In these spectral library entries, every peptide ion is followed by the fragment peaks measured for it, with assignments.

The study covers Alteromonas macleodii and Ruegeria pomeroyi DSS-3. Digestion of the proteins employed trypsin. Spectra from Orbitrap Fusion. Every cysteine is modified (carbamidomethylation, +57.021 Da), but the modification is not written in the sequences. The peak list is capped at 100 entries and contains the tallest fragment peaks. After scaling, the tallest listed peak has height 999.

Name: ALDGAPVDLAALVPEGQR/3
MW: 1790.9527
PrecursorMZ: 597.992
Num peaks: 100
155.081 63
157.133 294 a2
158.092 71 y1-NH3
159.092 124
159.113 44
169.133 104
171.113 73
173.055 54
173.128 51
175.119 415 y1
177.102 54
183.112 48
183.149 212
185.128 189 b2
185.164 82
186.087 44
187.071 77
187.144 51
197.128 82
199.180 66
200.139 81
201.123 97
210.025 58
211.144 104
215.139 67
217.133 50
226.118 115 int GAP
228.134 83
232.140 46
244.092 83 int DGA
283.141 44
288.202 95
293.650 190 y5²⁺
300.156 95 b3
312.155 212 int PVD
315.129 70 int EGQ
325.187 47 int GAPV
357.177 50 b4
359.200 48
360.198 185 y3
367.202 97
373.221 137
383.193 50 int APVD
416.262 108
425.239 63 int PVDL
428.216 59 b5
462.244 51 y9-NH3²⁺
486.301 57
489.243 63 y4
496.274 65 int PVDLA
508.291 118
532.282 44
547.293 108
561.261 61
564.312 68
567.318 87
569.273 74 y5-NH3
579.322 45
580.323 72
581.283 54
586.294 999 y5
591.309 71
617.323 57
633.369 45
652.361 180
668.329 57 y6-NH3
677.365 46
685.363 207 y6
690.301 118
730.397 75
733.398 243
739.358 126 b8
748.396 47
760.405 74
761.398 45
765.351 84
775.883 47
776.389 54
783.401 86
786.360 56
798.446 119 y7
800.393 44
806.440 59
811.385 58
843.481 71
844.471 46
852.450 48 b9
861.461 123
862.449 48
869.486 103 y8
870.476 64
874.490 50
878.436 60
893.443 54
907.497 137
923.486 52 b10
940.516 85 y9
994.516 65 b11
1061.524 46
1093.583 191
Assignment confidence: 0.99

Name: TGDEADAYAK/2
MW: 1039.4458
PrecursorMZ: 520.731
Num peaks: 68
152.057 109
159.077 999 b2
167.056 47
171.113 27
173.056 160 int GD
175.119 53
181.062 44
183.077 34 int EA-H2O
185.055 23
189.087 23
199.072 137
200.140 59 y2-H2O
201.088 46 int EA
202.119 152
207.114 100 int AY-CO
217.082 220 int DE-CO
218.150 666 y2
235.108 92 int AY
245.077 381 int DE
256.093 166 b3-H2O
258.110 179 int ADA
272.172 47
274.104 881 b3
280.093 27
284.088 27 int GDE-H2O
298.104 121 int DEA-H2O
299.063 191
301.061 107
302.099 122 int GDE
303.215 39
313.152 30
316.114 163 int DEA
327.131 32
340.116 35
350.135 164 int DAY
355.127 42
369.142 114
373.137 94 int GDEA
375.153 46 a4
376.186 184
381.214 548 y3
385.139 40 b4-H2O
387.150 124 int EADA
393.180 52
403.149 40 b4
414.577 31
421.174 57 int ADAY
431.143 48 int DEAD
447.188 37
452.252 589 y4
488.167 48
493.841 32
502.183 203
532.205 42
550.214 36
559.205 40
567.279 474 y5
585.208 33
601.339 35
638.317 759 y6
642.236 38 b7-H2O
654.312 43
749.350 214 y7-H2O
751.362 104
767.359 524 y7
882.387 641 y8
921.401 46 y9-H2O
939.406 542 y9
Assignment confidence: 0.99

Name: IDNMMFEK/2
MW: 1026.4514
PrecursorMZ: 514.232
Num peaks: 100
155.081 44
157.133 100
158.092 78
159.076 70
166.061 62
171.112 66
175.119 517
180.076 51
183.113 161
183.149 168
185.129 98
185.165 999
187.071 56
187.144 112
199.107 50
201.123 380 a2
211.144 148
213.159 557
215.138 144
218.094 54
218.149 72
222.655 46
225.098 237
226.120 61
229.118 257 b2
230.077 262
232.140 49
233.129 44
235.081 110
236.066 139
240.134 107
242.186 71
245.077 81
246.090 120
249.123 44
251.123 52
253.093 783
256.166 71
258.144 168 y2-H2O
263.087 50
273.118 65
274.187 77
276.155 130 y2
277.117 57
279.117 44
286.140 50
294.180 52
301.162 133
303.176 41
306.120 78
312.191 78
324.130 272
326.241 52
331.209 41
339.238 242
343.161 83 b3
344.090 46
361.117 291
377.131 129
391.182 462
399.224 64
423.223 341 y3
440.287 64
444.296 76
450.270 48
455.273 65
457.774 158
468.283 140
492.161 74
504.272 66
516.313 59
547.764 64
554.263 210 y4
585.307 98
587.353 108
588.353 203
601.318 580
629.293 82
657.401 42
677.820 49
682.407 53
685.300 86 y5
700.434 117
701.438 267
702.357 99
703.369 44
727.420 43
741.418 60
771.473 127
772.478 425
784.445 62
786.444 62
797.436 74
799.341 184 y6
805.490 56
815.449 116
829.465 49
897.355 87
914.372 356 y7
914.532 50
Assignment confidence: 0.99

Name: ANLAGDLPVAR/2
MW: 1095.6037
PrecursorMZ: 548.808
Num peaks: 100
152.034 23
155.082 40
157.097 101
157.133 73 int LA-CO
158.092 76 a2
169.061 213 b2-NH3
169.097 32
169.133 119 int PV-CO
175.119 198 y1
181.096 27
183.113 23
185.092 26
185.128 62 int LA
185.165 17
186.087 999 b2
187.144 58
197.128 64 int PV
200.139 73 int NL-CO
201.123 48
203.084 20
209.092 29
211.144 19 int LP
212.103 21
213.086 22
215.139 42
218.150 72
219.150 19
221.095 87
226.118 82
228.134 43 int NL
229.133 25
244.092 29 int AGD
246.157 31 y2
249.090 68
250.166 22
254.149 157
264.133 18
268.165 40 int PVA
271.176 71 a3
272.157 23
280.165 60
281.162 33 b3-H2O
282.145 53 b3-NH3
282.181 26
286.141 17 int GDL
297.155 26
299.171 317 b3
300.178 40
311.208 35
325.187 124
325.223 24
327.165 23
331.234 46
339.202 31
342.212 18 a4
353.181 38 b4-NH3
357.177 36 int LAGD
370.207 24 b4
378.208 18
382.206 17
382.249 33
402.271 27
410.238 18
425.250 113 y4-NH3
440.255 33
441.164 43
442.277 308 y4
499.324 62
531.277 18
532.283 26
538.337 38 y5-NH3
551.286 24
555.361 795 y5
556.357 332
557.351 78
587.317 39
599.341 24
624.333 21
629.371 44
645.327 17
655.413 30
663.319 32
670.392 98 y6
682.377 20
686.394 16
692.344 17
693.354 39
710.382 18 y7-NH3
712.435 100
727.409 670 y7
739.397 18
798.446 631 y8
810.387 20
841.483 42
852.367 17
881.429 35
911.530 165 y9
954.559 17
1036.539 22
1069.577 28
Assignment confidence: 0.99

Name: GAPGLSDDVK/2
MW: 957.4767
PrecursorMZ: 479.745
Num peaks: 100
155.081 235
158.092 37
159.076 26
159.113 139
165.066 15
166.113 24
167.081 38
169.097 35
171.113 21
172.108 23
173.092 17
173.128 20
175.119 209
183.113 17
185.091 20
187.108 176
199.180 324
201.087 19
201.123 44
203.066 41
209.103 16
215.102 21
217.081 21
219.149 17
227.175 74
228.134 36
228.170 52 y2-H2O
229.129 32
235.120 23
240.170 34
246.156 57
246.181 529 y2
258.143 17
268.165 80
270.108 31
272.123 18
274.139 15
284.124 127
292.139 14
300.166 43
302.134 173
317.193 181
318.093 89
331.219 35
337.187 35
339.174 15
342.202 24
343.161 40
355.198 53
361.207 70 y3
373.208 38
389.165 21
396.192 15
406.210 27
415.716 527 y8²⁺
417.161 37
424.215 20
430.191 23
430.277 183
431.177 36
446.236 67
452.220 23
470.231 73
472.167 18
474.180 15
476.234 34 y4
488.196 50
503.257 28
506.199 29
517.272 92
539.249 22
540.324 34
541.313 57
543.276 34
551.786 41
558.335 308
563.267 176 y5
567.238 52
585.251 287
605.315 19
614.318 17
618.320 215
656.321 25
657.405 212
676.350 133 y6
684.318 23
694.351 53
715.341 77
716.332 31
733.358 999
752.381 19
755.407 19
772.432 319
828.421 20
830.424 125 y8
841.453 39
842.446 27
846.430 113
859.462 373
869.448 26
Assignment confidence: 0.99